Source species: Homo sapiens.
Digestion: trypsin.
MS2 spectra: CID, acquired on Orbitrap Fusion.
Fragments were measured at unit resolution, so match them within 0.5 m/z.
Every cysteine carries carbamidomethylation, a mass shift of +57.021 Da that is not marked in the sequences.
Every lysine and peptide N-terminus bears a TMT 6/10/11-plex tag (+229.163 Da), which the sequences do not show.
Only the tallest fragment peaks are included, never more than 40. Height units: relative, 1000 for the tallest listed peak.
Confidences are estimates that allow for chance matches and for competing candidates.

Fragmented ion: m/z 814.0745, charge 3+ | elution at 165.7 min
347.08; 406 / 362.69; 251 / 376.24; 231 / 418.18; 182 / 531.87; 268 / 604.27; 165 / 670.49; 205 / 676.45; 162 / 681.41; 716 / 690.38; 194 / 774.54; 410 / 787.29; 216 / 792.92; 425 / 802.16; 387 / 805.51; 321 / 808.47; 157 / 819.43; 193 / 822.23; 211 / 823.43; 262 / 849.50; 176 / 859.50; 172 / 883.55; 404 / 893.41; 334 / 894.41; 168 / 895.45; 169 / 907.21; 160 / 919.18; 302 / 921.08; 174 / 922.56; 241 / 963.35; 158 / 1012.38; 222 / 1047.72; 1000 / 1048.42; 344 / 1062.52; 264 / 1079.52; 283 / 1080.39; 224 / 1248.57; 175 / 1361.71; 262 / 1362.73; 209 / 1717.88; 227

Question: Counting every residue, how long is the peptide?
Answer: It contains 20 residues.

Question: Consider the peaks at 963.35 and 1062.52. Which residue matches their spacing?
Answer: Gap 99.17: valine (V), residue mass 99.07.

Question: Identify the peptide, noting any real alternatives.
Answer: TFLVESGVGELWAEM(ox)QAGDR (prob. 99%)

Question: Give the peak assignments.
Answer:
1047.72 → b(17)^2+
681.41 → b(11)^2+
774.54 → b(12)^2+
347.08 → y(3)
893.41 → y(8)
1079.52 → y(9)
531.87 → b(8)^2+
1062.52 → b(8)
1361.71 → b(11)
1080.39 → y(9) M+1
1012.38 → b(16)^2+
822.23 → y(7)
1362.73 → b(11) M+1
690.38 → b(4)
819.43 → b(5)
418.18 → y(4)
1248.57 → b(10)
894.41 → y(8) M+1
963.35 → b(7)

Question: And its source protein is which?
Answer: Heat shock 70 kDa protein 12B (HSPA12B, Q96MM6), residues 296 to 315.